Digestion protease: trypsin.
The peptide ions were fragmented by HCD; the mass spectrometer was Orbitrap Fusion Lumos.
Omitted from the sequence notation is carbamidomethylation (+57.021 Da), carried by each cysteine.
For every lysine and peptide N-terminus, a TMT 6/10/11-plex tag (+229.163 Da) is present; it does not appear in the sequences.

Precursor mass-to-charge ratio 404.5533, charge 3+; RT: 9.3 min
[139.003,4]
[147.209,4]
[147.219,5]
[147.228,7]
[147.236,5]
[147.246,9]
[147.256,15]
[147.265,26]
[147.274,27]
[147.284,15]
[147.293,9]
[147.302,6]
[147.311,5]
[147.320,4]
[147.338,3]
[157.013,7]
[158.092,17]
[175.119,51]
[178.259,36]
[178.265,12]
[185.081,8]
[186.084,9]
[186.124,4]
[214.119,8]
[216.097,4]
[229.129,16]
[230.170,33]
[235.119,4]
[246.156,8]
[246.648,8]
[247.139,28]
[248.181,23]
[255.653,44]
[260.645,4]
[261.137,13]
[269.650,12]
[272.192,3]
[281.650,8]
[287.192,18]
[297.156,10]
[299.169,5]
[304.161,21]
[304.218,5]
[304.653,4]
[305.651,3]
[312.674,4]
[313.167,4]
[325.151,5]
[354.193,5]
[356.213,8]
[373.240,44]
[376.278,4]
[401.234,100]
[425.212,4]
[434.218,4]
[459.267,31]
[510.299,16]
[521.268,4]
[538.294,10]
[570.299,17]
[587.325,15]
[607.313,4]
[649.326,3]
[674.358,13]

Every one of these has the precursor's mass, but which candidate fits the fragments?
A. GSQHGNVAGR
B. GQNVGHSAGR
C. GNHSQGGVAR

C fits best. Matched b and y ions stand at 2 for A, 2 for B and 11 for C.

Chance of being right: 0.99
Explained peaks:
158.09  y1-NH3
175.12  y1
214.12  internal GGV
216.10  internal SQ
229.13  y2-NH3
230.17  tag ion
246.16  y2
260.65  b3-H2O 2+
261.14  b3-NH3 2+
269.65  b3 2+
287.19  b1
304.16  b4-H2O 2+
304.65  b4-NH3 2+
313.17  b4 2+
373.24  a2
401.23  b2
425.21  b7-H2O 2+
434.22  b7 2+
459.27  y5
510.30  a3
521.27  b3-NH3
538.29  b3
570.30  y6-NH3
587.33  y6
607.31  b4-H2O
674.36  y7